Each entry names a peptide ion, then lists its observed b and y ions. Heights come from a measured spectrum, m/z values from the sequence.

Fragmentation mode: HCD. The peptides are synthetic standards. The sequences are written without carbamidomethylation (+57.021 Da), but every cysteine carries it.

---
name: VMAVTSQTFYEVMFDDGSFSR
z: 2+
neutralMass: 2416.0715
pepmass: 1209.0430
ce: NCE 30
masses: [175.119,231.116,302.153,401.222,553.273,668.300,783.327,930.395,1061.436,1160.504,1289.547,1452.610,1599.678,1700.726]
heights: [117,536,999,83,809,443,97,501,627,522,289,517,300,230]
ann: ["y_1","b_2","b_3","b_4","y_5","y_6","y_7","y_8","y_9","y_10","y_11","y_12","y_13","y_14"]

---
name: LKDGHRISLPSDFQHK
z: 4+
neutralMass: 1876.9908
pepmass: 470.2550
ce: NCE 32
masses: [147.113,187.104,242.186,280.153,284.172,303.175,337.666,357.213,412.230,429.709,454.259,510.801,546.278,559.299,588.976,602.844,660.357,674.326,761.358,818.913,858.410,907.511]
heights: [759,136,220,462,414,133,108,133,115,999,705,990,204,513,284,122,197,479,851,183,750,152]
ann: ["y_1","y_4(3+)","b_2","y_4(2+)","y_2","b_8(3+)","y_5(2+)","b_3","y_3","y_7(2+)","b_8(2+)","b_9(2+)","y_14(3+)","y_4","y_15(3+)","b_11(2+)","b_12(2+)","y_5","y_6","y_14(2+)","y_7","b_8"]

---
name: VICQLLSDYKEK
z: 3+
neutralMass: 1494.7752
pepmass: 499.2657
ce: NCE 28
masses: [147.113,213.160,276.155,284.160,385.190,501.249,562.303,567.314,614.333,642.319,682.341,698.861,769.373,882.457,995.541]
heights: [178,211,34,85,96,90,58,68,136,999,111,306,311,178,67]
ann: ["y_1","b_2","y_2","y_4(2+)","y_6(2+)","b_4","y_9(2+)","y_4","b_5","y_10(2+)","y_5","y_11(2+)","y_6","y_7","y_8"]

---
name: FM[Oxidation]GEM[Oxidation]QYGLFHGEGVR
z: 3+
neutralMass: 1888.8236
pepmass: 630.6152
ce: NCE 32
masses: [175.119,295.111,327.670,331.209,352.133,401.204,457.746,460.251,486.257,517.273,567.788,631.817,654.332,705.335,769.856,798.367,801.400,871.885,914.484,971.506,1134.569,1262.628]
heights: [259,230,471,246,46,266,74,82,346,944,358,147,794,318,59,999,768,162,172,962,610,160]
ann: ["y_1","b_2","y_6(2+)","y_3","b_3","y_7(2+)","y_8(2+)","y_4","y_9(2+)","y_5","y_10(2+)","y_11(2+)","y_6","y_12(2+)","y_13(2+)","y_14(2+)","y_7","y_15(2+)","y_8","y_9","y_10","y_11"]

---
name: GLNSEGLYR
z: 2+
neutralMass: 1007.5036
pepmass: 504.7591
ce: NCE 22
masses: [171.113,175.119,285.156,338.182,362.685,372.188,419.706,451.266,476.248,501.230,508.288,558.252,637.330,671.336,724.362,834.399,838.405]
heights: [553,84,242,190,20,123,659,68,49,126,861,14,413,34,659,13,999]
ann: ["b_2","y_1","b_3","y_2","y_6(2+)","b_4","y_7(2+)","y_3","y_8(2+)","b_5","y_4","b_6","y_5","b_7","y_6","b_8","y_7"]

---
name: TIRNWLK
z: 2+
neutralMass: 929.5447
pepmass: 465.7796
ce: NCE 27
masses: [147.113,215.139,260.197,336.185,358.714,371.240,392.727,415.256,446.276,485.283,560.319,671.362,716.420,784.446,829.504]
heights: [617,56,134,204,13,47,41,46,18,97,41,734,141,999,14]
ann: ["y_1","b_2","y_2","b_5(2+)","y_5(2+)","b_3","b_6(2+)","y_6(2+)","y_3","b_4","y_4","b_5","y_5","b_6","y_6"]

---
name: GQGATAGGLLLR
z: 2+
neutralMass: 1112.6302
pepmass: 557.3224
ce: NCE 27
masses: [175.119,186.087,243.109,288.203,314.146,400.753,401.287,415.194,486.231,514.371,528.812,571.393,628.414,699.451,800.499,826.442,871.536,928.557]
heights: [64,440,245,71,151,32,93,57,65,48,10,143,787,576,898,11,204,999]
ann: ["y_1","b_2","b_3","y_2","b_4","y_8(2+)","y_3","b_5","b_6","y_4","y_11(2+)","y_5","y_6","y_7","y_8","b_10","y_9","y_10"]

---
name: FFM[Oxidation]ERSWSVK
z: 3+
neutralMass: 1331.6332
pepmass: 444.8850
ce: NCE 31
masses: [147.113,246.181,295.144,333.213,381.716,446.238,519.755,593.290,606.325,762.426,891.468,1087.467]
heights: [526,143,58,82,41,112,595,999,36,32,53,29]
ann: ["y_1","y_2","b_2","y_3","y_6(2+)","y_7(2+)","y_8(2+)","y_9(2+)","y_5","y_6","y_7","b_8"]

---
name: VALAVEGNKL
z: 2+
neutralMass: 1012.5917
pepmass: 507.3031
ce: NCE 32
masses: [132.102,171.113,260.197,284.197,355.234,374.240,422.250,431.261,560.304,659.372,730.409,843.493,914.531]
heights: [148,999,207,440,170,79,14,252,295,322,331,143,53]
ann: ["y_1","b_2","y_2","b_3","b_4","y_3","y_8(2+)","y_4","y_5","y_6","y_7","y_8","y_9"]

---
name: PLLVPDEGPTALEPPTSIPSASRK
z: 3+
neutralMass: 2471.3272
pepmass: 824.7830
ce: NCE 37
masses: [147.113,211.144,324.228,423.297,522.296,570.822,645.368,758.452,764.419,821.440,845.484,946.532,1019.541,1025.526,1043.584,1090.578,1140.637,1269.680,1382.764]
heights: [36,643,583,230,103,540,738,73,28,71,129,146,26,38,357,72,999,153,83]
ann: ["y_1","b_2","b_3","b_4","y_10(2+)","y_11(2+)","y_6","y_7","b_7","b_8","y_8","y_9","b_10","y_20(2+)","y_10","b_11","y_11","y_12","y_13"]